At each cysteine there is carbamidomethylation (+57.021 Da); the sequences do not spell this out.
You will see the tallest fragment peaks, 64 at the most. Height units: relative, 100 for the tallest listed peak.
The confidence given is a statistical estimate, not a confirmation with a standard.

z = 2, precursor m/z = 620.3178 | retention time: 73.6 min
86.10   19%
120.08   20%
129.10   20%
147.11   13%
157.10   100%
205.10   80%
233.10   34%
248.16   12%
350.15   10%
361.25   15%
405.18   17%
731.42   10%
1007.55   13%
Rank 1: TMEFEQLLTK
Probability correct: 99%
PTMs: none; Chemical formula: C55H90N12O18S
Assignments: a2 205.10, b2 233.10, Imm-F 120.08, y1-H2O 129.10, Imm-L/I 86.10, FEQ internal 405.18, y3 361.25, y8 1007.55, y1 147.11, y2 248.16, y6 731.42

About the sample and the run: The study's record names Streptococcus pneumoniae TIGR4 and Streptococcus pneumoniae D39. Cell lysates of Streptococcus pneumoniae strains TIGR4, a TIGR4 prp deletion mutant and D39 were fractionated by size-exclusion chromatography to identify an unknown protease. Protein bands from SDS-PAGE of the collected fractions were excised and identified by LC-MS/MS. Experimental condition: strain: TIGR4; genotype: wild type; material: cell lysate; extract: size-exclusion fractions 4-5, >10 kDa, SDS-PAGE band. The digesting enzyme was trypsin. MS instrument: Q Exactive HF.